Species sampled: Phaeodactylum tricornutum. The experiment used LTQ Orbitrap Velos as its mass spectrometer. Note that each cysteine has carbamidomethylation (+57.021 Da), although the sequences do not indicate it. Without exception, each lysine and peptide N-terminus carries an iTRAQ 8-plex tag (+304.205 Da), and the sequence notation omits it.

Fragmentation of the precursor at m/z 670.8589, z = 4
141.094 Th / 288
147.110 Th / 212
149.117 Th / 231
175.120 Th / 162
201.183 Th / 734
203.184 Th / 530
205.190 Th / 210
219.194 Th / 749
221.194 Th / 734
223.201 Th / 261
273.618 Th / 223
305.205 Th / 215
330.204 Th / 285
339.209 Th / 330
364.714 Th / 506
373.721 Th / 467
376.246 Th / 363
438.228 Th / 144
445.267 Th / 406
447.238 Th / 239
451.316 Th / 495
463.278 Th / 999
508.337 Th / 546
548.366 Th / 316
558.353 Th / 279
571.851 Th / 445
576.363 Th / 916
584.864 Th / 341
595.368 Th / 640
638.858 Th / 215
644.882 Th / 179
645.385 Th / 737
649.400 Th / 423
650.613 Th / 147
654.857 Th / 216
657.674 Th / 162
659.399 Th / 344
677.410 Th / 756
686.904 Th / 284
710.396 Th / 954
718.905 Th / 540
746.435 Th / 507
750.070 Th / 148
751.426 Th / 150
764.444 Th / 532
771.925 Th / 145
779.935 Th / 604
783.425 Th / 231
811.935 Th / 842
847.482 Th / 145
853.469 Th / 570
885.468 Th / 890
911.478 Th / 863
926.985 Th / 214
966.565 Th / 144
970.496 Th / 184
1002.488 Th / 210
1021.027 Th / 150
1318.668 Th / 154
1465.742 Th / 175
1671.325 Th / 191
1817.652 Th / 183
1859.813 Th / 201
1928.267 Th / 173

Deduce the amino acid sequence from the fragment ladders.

The neutral mass calculated from the precursor m/z 670.8589 and charge 4+ is 2679.406 Da.

Reading the y ions from the C-terminus, with water plus a proton (19.018) as the start:
y1 451.316: +432.298 = K(+304.21)
y2 508.337: +57.021 = G
y3 595.368: +87.031 = S
y4 710.396: +115.028 = D
Last y -> MH+ (whole peptide): 1970.02 = a gap (residues unknown)

b series, N-terminal end first, starting from the mass of a proton (1.007):
b1 376.246: +375.239 = A with the terminal +304.21
b2 463.278: +87.032 = S
b3 576.363: +113.085 = L/I
b4 677.410: +101.047 = T
b5 764.444: +87.034 = S
b6 911.478: +147.034 = M(+15.99)

Given the precursor mass, the b ion at 911.478 and the y ion at 710.396 break bonds that are 1059.55 apart: a gap (residues unknown)

These singly charged ions give only part of the sequence: ASLTSM(+15.99)[gap 1059.55]DSGK. L stands for leucine or isoleucine, which have the same mass.

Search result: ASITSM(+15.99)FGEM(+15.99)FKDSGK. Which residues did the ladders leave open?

1059.55 = FGEM(+15.99)FK(+304.21) (calculated 1059.537)
Total: 2679.402 Da calculated, 2679.406 Da from the precursor.

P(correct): 0.99
Interpreted peaks:
b2	463.278
y4	710.396
b3	576.363
y10++	885.468
b6	911.478
y9++	811.935
b4	677.410
y6++	645.385
y3	595.368
y9-CH4SO++	779.935
y10-CH4SO++	853.469
y2	508.337
y7++	718.905
b5	764.444
b5-H2O	746.435
y1	451.316
y5++	571.851
b2-H2O	445.267
b1	376.246
b4-H2O	659.399
a3	548.366
y7-CH4SO++	686.904
b3-H2O	558.353
y8++	783.425
precursor-CH4SO++++	654.857
y8-CH4SO++	751.426
b6-CH4SO	847.482